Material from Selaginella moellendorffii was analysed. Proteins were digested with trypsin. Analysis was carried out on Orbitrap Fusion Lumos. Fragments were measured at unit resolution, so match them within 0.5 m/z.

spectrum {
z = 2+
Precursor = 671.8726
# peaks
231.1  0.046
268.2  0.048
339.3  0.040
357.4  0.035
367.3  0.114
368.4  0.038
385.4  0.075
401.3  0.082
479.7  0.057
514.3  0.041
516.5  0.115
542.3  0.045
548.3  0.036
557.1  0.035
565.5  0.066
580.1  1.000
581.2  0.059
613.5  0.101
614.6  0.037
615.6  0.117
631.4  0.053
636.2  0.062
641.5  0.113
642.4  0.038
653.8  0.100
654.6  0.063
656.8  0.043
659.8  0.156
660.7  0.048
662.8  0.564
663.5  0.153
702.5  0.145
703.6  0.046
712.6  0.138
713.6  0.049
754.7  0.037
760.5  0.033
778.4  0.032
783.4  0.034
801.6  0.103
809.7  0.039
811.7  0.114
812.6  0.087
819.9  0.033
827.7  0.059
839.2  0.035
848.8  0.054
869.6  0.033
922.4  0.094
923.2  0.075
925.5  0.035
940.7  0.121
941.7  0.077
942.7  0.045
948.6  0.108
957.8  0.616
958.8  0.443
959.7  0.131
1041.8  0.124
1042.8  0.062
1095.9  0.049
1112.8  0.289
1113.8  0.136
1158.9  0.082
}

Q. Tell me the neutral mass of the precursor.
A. By the relation M = (m/z − 1.00728) × 2, M is 1341.731 Da.

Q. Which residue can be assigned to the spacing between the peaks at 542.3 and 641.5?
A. A residue mass of 99.1, that of valine (V), matches the observed gap of 99.2.

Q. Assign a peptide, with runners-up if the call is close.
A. IAPLFVSVDPER
Conf.: 99%

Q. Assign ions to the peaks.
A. 580.1 y10^2+, 662.8 precursor-H2O^2+, 702.5 y6, 615.6 y5, 516.5 y4, 367.3 a4, 641.5 b6, 948.6 y8, 801.6 y7, 613.5 a6, 401.3 y3, 1158.9 y10, 827.7 b8, 703.6 y6 iso1, 542.3 b5, 514.3 a5, 809.7 b8-H2O, 642.4 b6 iso1, 783.4 y7-H2O